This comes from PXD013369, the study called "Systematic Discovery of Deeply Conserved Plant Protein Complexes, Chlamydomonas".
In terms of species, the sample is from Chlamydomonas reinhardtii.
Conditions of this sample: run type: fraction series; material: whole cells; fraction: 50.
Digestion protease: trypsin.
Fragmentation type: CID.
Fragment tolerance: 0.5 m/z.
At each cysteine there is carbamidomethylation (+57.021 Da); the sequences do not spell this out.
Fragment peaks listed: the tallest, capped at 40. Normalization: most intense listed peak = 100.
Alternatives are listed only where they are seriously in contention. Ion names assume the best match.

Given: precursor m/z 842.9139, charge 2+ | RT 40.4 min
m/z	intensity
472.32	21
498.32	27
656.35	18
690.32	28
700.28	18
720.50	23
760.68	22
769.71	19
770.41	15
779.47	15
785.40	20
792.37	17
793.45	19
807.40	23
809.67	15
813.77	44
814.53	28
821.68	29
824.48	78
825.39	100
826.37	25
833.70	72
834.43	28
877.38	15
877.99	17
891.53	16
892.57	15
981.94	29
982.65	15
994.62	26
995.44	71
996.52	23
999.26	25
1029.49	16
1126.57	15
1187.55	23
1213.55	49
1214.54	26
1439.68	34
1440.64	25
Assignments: 472.32 [y4], 690.32 [y6 +MS], 1187.55 [y11], 498.32 [b4], 995.44 [b9], 1126.57 [b10 +M], 1213.55 [b11 +S], 1439.68 [b13 +PE], 720.50 [b13(2+)], 833.70 [p-18(2+)], 996.52 [b9 13C], 1214.54 [b11 13C], 1440.64 [b13 13C]
First choice: RPLMPPGMDMSPEVK
Reliability: 90%
PTMs: none | Chemical formula: C72H121N19O21S3 | Calculated mass: 1683.8147 Da | Precursor error: -0.8 ppm | Explained intensity: 38% | Backbone bonds with an ion: 5 of 14 | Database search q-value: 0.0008 | Residues whose order the peaks leave open: R1-M4, P5-D9, P12-E13, V14-K15